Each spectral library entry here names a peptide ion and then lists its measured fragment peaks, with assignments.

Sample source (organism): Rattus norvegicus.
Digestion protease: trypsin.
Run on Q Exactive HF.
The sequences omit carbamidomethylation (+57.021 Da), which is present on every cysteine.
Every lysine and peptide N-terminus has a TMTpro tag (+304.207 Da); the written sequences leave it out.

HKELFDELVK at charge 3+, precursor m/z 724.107
110.071 Th, 0.18 imm H
120.081 Th, 0.07 imm F
175.119 Th, 0.05
230.170 Th, 0.19
232.177 Th, 0.07
233.180 Th, 0.12
290.180 Th, 0.04
305.215 Th, 0.26 intact tag
323.225 Th, 0.16
348.257 Th, 0.04
376.253 Th, 0.04
376.288 Th, 0.09
388.289 Th, 0.13
404.283 Th, 0.34
442.273 Th, 0.09 b1
450.317 Th, 0.06
451.320 Th, 1.00 y1
505.292 Th, 0.06
520.341 Th, 0.04
550.389 Th, 0.13 y2
564.404 Th, 0.09
602.314 Th, 0.14
653.358 Th, 0.12
663.473 Th, 0.07 y3
665.402 Th, 0.04
677.343 Th, 0.04
706.469 Th, 0.05
734.363 Th, 0.04
739.372 Th, 0.04
792.515 Th, 0.12 y4
844.023 Th, 0.04
874.576 Th, 0.04 b2
907.543 Th, 0.08 y5
1003.616 Th, 0.12 b3
1011.506 Th, 0.04
1014.516 Th, 0.06
1043.603 Th, 0.05
1054.613 Th, 0.08 y6
1087.705 Th, 0.04
1094.475 Th, 0.04
1106.642 Th, 0.05
1116.702 Th, 0.11 b4
1131.587 Th, 0.04
1161.590 Th, 0.06
1167.698 Th, 0.04 y7
1171.644 Th, 0.04
1172.645 Th, 0.18
1218.663 Th, 0.10
1222.672 Th, 0.27
1225.680 Th, 0.14
1235.777 Th, 0.04 a5
1263.771 Th, 0.07 b5
1271.658 Th, 0.06
1274.672 Th, 0.08
1290.708 Th, 0.04
1291.718 Th, 0.06
1318.713 Th, 0.06
1319.713 Th, 0.32
1346.701 Th, 0.05
1350.717 Th, 0.05
1378.798 Th, 0.30 b6
1382.805 Th, 0.41
1383.734 Th, 0.05
1403.801 Th, 0.06
1408.721 Th, 0.04
1411.731 Th, 0.09
1432.797 Th, 0.40
1463.799 Th, 0.04
1479.846 Th, 0.04 a7
1507.841 Th, 0.30 b7
1540.861 Th, 0.13
1558.859 Th, 0.06
1562.870 Th, 0.05
1568.853 Th, 0.25
1592.929 Th, 0.05 a8
1600.011 Th, 0.06
1611.896 Th, 0.13
1620.927 Th, 0.17 b8
1637.875 Th, 0.11
1719.991 Th, 0.11 b9
1729.041 Th, 0.05 y9
1831.015 Th, 0.04
1848.040 Th, 0.04
1850.037 Th, 0.07
1856.060 Th, 0.05
1858.067 Th, 0.05
1860.066 Th, 0.04
1866.096 Th, 0.06
1931.065 Th, 0.05
1938.135 Th, 0.04
1941.143 Th, 0.05
1992.160 Th, 0.06
1995.171 Th, 0.06
1996.024 Th, 0.05
2009.171 Th, 0.59
2010.020 Th, 0.09
2012.180 Th, 0.65
2013.027 Th, 0.11
2086.182 Th, 0.08
2169.306 Th, 0.39
Probability correct: 99%